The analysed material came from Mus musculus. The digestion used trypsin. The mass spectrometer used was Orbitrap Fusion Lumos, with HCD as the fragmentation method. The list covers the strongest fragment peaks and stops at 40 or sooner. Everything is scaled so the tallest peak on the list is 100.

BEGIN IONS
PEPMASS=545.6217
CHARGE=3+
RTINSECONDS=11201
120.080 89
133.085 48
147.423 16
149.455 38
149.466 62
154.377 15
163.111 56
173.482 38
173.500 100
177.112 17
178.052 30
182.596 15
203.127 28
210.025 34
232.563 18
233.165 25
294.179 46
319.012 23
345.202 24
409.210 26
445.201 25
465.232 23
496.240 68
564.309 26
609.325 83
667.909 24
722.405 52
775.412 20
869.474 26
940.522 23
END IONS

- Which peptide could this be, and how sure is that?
  MSTYLVAFIISDFK
Match confidence: very high, 99%
Also possible: none found

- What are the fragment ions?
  {"294.179": "y2", "409.210": "y3", "496.240": "y4", "609.325": "y5", "722.405": "y6", "869.474": "y7", "940.522": "y8", "465.232": "STYL internal", "120.080": "F immonium"}